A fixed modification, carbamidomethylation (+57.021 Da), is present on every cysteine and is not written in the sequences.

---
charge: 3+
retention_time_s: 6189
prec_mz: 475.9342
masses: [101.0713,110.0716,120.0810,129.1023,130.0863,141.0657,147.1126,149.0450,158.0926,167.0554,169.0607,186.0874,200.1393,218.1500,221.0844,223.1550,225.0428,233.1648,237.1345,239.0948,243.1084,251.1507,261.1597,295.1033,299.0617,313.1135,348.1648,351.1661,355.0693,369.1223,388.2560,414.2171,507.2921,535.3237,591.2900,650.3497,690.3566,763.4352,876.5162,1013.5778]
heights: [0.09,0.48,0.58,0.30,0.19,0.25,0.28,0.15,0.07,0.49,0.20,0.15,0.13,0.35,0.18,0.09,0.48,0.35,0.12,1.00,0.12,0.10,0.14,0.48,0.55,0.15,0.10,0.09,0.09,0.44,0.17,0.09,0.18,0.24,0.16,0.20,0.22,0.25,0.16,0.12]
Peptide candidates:
1. ANQVHIIDFGLAK - very strong, 99%
Elemental formula: C65H104N18O18; Monoisotopic mass: 1424.7776 Da; Error: +2.2 ppm; Bonds covered: 9 of 12; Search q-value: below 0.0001; Measured neutral mass: 1424.781 Da
What each peak is: 147.11 [y(1) +K], 218.15 [y(2) +A], 388.26 [y(4) +GL], 535.32 [y(5) +F], 650.35 [y(6) +D], 763.44 [y(7) +I], 876.52 [y(8) +I], 1013.58 [y(9) +H], 507.29 [y(9)^2+], 186.09 [b(2) +AN], 129.10 [y(1)-18], 130.09 [y(1)-17], 200.14 [y(2)-18], 169.06 [b(2)-17], 158.09 [a(2)], 101.07 [immonium Q], 110.07 [immonium H], 120.08 [immonium F]

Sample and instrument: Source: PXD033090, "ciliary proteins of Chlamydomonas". The sample originates from Chlamydomonas reinhardtii. Protease for the digest: trypsin. Data were collected with HCD fragmentation on Q Exactive HF.